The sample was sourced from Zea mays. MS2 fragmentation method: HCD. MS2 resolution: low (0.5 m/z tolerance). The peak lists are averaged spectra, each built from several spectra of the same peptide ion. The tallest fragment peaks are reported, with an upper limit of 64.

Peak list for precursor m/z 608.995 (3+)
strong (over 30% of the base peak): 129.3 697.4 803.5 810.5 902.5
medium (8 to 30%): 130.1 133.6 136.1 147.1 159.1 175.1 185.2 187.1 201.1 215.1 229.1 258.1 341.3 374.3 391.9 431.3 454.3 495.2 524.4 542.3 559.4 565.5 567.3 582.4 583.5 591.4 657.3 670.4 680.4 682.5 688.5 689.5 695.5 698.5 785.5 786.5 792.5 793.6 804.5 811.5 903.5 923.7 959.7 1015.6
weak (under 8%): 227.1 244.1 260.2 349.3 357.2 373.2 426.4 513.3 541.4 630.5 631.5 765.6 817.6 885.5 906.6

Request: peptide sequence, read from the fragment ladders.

The precursor at m/z 608.995 with charge 3+ has a neutral mass of 1823.963 Da.

y ladder (C-terminus first), start = water + proton (19.018):
y1 147.1: +128.1 = K/Q
y2 260.2: +113.1 = L/I
y3 374.3: +114.1 = N
y4 431.3: +57.0 = G
y5 559.4: +128.1 = K/Q
y6 688.5: +129.1 = E
y7 803.5: +115.0 = D
y8 902.5: +99.0 = V
y9 1015.6: +113.1 = L/I
MH+ - last y ion: 809.4 = a gap that this step does not resolve

Beginning at a proton (1.007), read the b ions from the N-terminus:
b2 229.1: +228.1 = a mass that would fit D + L/I, or E + V, or M + P, or N + N
b4 454.3: +225.2 = a mass that would fit K/Q + P
b6 697.4: +243.1 = a mass that would fit D + K/Q, or E + N, or G + W, or R + S
b7 810.5: +113.1 = L/I
b8 923.7: +113.2 = L/I

Reading, N- to C-terminus: [228.1 Da][225.2 Da][243.1 Da]LLVDE(K/Q)GNL(K/Q) (unresolved stretches are given as masses). Leu and Ile weigh the same, so both are written L.

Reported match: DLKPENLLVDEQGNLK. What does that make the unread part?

Gap 228.1 -> DL (228.111)
Gap 225.2 -> KP (225.148)
Gap 243.1 -> EN (243.086)
Its calculated mass is 1823.963 Da, and the precursor gives 1823.963.

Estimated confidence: confident, 99%
Assigned peaks: 902.5: y8, 803.5: y7, 810.5: b7, 697.4: b6, 129.3: y1-H2O, 688.5: y6, 201.1: a2, 804.5: y7 isotope, 903.5: y8 isotope, 431.3: y4, 559.4: y5, 811.5: b7 isotope, 680.4: b6-NH3, 923.7: b8, 454.3: b4, 542.3: y5-NH3, 1015.6: y9, 698.5: b6 isotope, 147.1: y1, 670.4: y6-H2O, 792.5: b7-H2O, 374.3: y3, 229.1: b2, 689.5: y6 isotope, 906.6: b8-NH3, 260.2: y2, 885.5: y8-NH3, 426.4: a4, 349.3: b6++, 541.4: y5-H2O